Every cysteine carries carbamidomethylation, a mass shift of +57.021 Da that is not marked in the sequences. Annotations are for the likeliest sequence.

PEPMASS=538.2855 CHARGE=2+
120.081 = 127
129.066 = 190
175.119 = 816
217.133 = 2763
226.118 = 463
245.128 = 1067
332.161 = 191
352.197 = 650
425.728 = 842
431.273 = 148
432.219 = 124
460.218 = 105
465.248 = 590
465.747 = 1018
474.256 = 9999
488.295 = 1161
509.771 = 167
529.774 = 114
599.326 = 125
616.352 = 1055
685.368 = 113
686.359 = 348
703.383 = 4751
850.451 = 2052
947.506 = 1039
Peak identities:
ion	m/z
y1 +R	175.119
y3 +QK	431.273
y4 +G	488.295
y5 +Q	616.352
y6 +S	703.383
y6^2+	352.197
y7 +F	850.451
y7^2+	425.728
y8 +P	947.506
y8^2+	474.256
y9^2+ +A	509.771
b2 +GA	129.066
b3 +P	226.118
b5 +FS	460.218
y5-17	599.326
y6-18	685.368
y6-17	686.359
y8-18^2+	465.248
y8-17^2+	465.747
parent-17^2+	529.774
internal PF-28	217.133
internal PF	245.128
internal PFS	332.161
F immonium	120.081
Suggested sequence: GAPFSQGQKR, probability 0.99
Chemical formula: C46H74N16O14 | Theoretical neutral mass: 1074.5570 Da | Mass error: -0.6 ppm | Bond coverage: 8 of 9 | From protein: Arginase-2, mitochondrial (ARG2, P78540) | Position in protein: 30-39 | Order taken from the database: Q8-K9

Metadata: The sample derives from Homo sapiens. Ions fragmented via HCD.